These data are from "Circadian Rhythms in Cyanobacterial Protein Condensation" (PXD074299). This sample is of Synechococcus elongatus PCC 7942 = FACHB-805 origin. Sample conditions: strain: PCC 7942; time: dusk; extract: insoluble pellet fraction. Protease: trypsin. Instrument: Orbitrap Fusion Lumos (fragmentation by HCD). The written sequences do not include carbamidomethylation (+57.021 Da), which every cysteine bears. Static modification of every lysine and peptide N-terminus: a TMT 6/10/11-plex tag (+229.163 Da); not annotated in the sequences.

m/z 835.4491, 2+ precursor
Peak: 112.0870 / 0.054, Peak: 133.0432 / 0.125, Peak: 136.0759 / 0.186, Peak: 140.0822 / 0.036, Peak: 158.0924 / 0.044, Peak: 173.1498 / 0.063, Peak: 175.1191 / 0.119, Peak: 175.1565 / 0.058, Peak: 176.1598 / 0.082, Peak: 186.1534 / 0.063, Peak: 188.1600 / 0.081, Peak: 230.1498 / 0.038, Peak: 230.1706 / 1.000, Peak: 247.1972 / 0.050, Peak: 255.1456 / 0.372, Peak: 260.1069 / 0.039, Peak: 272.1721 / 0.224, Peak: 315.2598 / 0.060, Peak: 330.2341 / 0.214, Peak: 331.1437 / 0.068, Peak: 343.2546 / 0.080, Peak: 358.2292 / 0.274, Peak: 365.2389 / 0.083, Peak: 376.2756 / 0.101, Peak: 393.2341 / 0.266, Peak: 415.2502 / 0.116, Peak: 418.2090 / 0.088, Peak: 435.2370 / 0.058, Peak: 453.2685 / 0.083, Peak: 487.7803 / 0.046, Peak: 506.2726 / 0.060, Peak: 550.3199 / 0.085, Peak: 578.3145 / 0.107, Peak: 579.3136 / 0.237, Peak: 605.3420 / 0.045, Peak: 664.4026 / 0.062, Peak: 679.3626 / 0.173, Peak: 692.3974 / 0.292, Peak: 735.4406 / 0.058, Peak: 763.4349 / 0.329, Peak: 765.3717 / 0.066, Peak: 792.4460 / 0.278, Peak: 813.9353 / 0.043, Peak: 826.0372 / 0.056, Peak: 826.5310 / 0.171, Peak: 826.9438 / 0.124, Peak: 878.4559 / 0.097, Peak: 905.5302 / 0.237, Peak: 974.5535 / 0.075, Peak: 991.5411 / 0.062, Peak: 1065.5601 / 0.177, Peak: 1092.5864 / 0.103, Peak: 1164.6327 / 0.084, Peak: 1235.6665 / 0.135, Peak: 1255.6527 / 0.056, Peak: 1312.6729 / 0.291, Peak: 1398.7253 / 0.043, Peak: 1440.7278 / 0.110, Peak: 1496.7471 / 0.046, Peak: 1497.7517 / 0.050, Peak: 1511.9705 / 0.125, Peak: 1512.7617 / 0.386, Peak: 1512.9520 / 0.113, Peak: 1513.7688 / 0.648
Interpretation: QGYTLLCVAYPR
P(correct): 99%
Molecular formula: C73[13C]4H121N18[15N]O20S | Theoretical neutral mass: 1668.8861 Da | Share of listed intensity explained: 57% | Bond coverage: 11 of 11 | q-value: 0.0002 | Protein: Ferredoxin-2 (petF2, P08451) | Organism: Synechococcus sp. | Measured neutral mass: 1668.884 Da | Residues whose order the peaks leave open: none
Fragment ions: y1 = 175.1191 | y2 = 272.1721 | y3 = 435.2370 | y4 = 506.2726 | y5 = 605.3420 | y6 = 765.3717 | y7 = 878.4559 | y8 = 991.5411 | y9 = 1092.5864 | y10 = 1255.6527 | y11 = 1312.6729 | b1 = 358.2292 | b2 = 415.2502 | b3 = 578.3145 | b4 = 679.3626 | b5 = 792.4460 | b6 = 905.5302 | b7 = 1065.5601 | b8 = 1164.6327 | b9 = 1235.6665 | b10 = 1398.7253 | y1-NH3 = 158.0924 | y2-NH3 = 255.1456 | y3-NH3 = 418.2090 | a1 = 330.2341 | a3 = 550.3199 | parent-NH3^2 = 826.9438 | internal CV = 260.1069 | internal CVA = 331.1437 | imm R-NH3 = 112.0870 | imm C(cam) = 133.0432 | imm Y = 136.0759 | whole tag = 230.1706